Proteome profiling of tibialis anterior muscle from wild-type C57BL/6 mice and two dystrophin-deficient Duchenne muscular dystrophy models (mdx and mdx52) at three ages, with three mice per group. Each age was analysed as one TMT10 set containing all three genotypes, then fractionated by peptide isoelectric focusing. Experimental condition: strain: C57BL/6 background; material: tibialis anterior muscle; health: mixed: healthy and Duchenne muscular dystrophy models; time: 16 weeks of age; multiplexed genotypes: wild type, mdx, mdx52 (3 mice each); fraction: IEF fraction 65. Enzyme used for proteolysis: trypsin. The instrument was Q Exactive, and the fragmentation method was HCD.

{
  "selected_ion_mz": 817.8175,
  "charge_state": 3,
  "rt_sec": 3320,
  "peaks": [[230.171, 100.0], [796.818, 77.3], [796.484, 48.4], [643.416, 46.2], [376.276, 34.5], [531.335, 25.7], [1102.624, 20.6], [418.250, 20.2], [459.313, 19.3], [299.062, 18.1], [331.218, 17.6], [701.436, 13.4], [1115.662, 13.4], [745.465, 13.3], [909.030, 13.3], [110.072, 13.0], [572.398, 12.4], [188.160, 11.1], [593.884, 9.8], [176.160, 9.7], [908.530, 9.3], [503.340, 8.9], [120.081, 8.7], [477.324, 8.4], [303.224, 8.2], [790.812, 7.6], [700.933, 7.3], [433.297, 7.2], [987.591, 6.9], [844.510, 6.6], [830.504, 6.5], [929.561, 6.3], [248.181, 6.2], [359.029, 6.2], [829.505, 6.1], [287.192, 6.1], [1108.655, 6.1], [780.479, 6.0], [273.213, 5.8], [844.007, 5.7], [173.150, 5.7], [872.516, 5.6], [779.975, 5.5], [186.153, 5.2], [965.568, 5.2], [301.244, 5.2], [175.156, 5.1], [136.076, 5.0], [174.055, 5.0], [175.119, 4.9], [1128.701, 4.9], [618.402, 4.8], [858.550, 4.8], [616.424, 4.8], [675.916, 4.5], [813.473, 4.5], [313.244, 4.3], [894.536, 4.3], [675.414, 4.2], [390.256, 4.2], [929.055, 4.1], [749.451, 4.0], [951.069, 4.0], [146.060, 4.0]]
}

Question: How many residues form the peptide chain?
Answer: 15 amino acid residues.

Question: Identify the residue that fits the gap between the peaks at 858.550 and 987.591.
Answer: The observed gap, 129.041, agrees with the residue mass of glutamate (E), 129.043.

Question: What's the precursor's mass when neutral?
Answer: The value is 2450.431 Da, the product of (m/z − 1.00728) and 3.

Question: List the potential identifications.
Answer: [+229.1629]-TSLLTLEDVK[+229.1629]QELM[+15.9949]K[+229.1629] (99%)

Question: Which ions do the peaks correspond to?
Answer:
- 230.171: intact tag
- 303.224: a1
- 331.218: b1
- 376.276: y1
- 390.256: a2
- 418.250: b2
- 459.313: y2-CH4SO
- 503.340: a3
- 531.335: b3
- 572.398: y3-CH4SO
- 643.416: y7-CH4SO²⁺
- 675.414: y7²⁺
- 675.916: y7²⁺ M+1
- 701.436: y4-CH4SO
- 745.465: b5
- 779.975: b10²⁺
- 780.479: b10²⁺ M+1
- 796.484: prec-CH4SO³⁺
- 796.818: prec-CH4SO³⁺ M+1
- 844.007: b11²⁺
- 844.510: b11²⁺ M+1
- 858.550: b6
- 908.530: b12²⁺
- 909.030: b12²⁺ M+1
- 987.591: b7
- 1102.624: b8

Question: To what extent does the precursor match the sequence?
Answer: The error is +1.3 ppm, given a calculated m/z of 817.8164.

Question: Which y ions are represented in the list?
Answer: y1 and y7.

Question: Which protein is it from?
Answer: ATP-dependent RNA helicase DHX29 (Dhx29, Q6PGC1), residues 1168 to 1182.